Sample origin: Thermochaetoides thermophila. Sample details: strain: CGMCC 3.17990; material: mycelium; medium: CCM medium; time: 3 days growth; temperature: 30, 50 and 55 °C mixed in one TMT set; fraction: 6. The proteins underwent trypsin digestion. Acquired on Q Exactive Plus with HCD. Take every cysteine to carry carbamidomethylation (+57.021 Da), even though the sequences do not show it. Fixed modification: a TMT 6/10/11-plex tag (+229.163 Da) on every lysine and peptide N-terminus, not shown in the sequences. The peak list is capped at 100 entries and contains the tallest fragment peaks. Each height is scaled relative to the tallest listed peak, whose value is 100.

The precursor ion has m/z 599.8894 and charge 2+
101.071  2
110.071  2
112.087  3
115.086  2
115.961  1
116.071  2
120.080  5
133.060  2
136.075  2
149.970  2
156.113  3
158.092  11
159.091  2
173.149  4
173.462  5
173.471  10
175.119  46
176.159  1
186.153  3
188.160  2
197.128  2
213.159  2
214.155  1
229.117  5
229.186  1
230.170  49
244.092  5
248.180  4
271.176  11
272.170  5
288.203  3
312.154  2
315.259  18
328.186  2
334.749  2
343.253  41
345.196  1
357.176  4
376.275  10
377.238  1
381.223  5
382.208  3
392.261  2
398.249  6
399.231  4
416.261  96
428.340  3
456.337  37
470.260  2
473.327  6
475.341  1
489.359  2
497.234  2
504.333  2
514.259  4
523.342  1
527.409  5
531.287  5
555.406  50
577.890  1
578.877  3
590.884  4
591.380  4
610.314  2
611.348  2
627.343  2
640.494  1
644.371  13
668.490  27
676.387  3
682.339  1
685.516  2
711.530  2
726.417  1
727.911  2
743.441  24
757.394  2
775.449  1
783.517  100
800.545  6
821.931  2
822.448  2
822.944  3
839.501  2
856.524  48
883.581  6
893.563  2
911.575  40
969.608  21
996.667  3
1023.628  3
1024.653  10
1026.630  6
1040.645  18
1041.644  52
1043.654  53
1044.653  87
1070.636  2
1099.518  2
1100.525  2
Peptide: LLVLDQLR
Confidence in the match: 99%
Mods: only the fixed ones; Monoisotopic mass: 1197.7648 Da; Precursor mass error: -0.5 ppm; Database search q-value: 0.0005; From protein: Methylthioribose-1-phosphate isomerase (MRI1, G0RXR7); Position in protein: 14-21; Taxon: Chaetomium thermophilum; Observed mass: 1197.764 Da; Residues the ladder does not order: none
Marked peaks: 101.071 (imm. Q); 112.087 (imm. R-NH3); 158.092 (y1-NH3); 175.119 (y1); 213.159 (int. LV); 229.117 (int. LD); 230.170 (intact tag); 244.092 (int. DQ); 271.176 (y2-NH3); 288.203 (y2); 315.259 (a1); 328.186 (int. VLD); 343.253 (b1); 357.176 (int. LDQ); 398.249 (y3-H2O); 399.231 (y3-NH3); 416.261 (y3); 428.340 (a2); 456.337 (b2); 470.260 (int. LDQL); 514.259 (y4-NH3); 527.409 (a3); 531.287 (y4); 555.406 (b3); 590.884 (precursor-H2O++); 591.380 (precursor-NH3++); 627.343 (y5-NH3); 640.494 (a4); 644.371 (y5); 668.490 (b4); 726.417 (y6-NH3); 743.441 (y6); 783.517 (b5); 839.501 (y7-NH3); 856.524 (y7); 883.581 (a6); 893.563 (b6-H2O); 911.575 (b6); 996.667 (a7); 1024.653 (b7)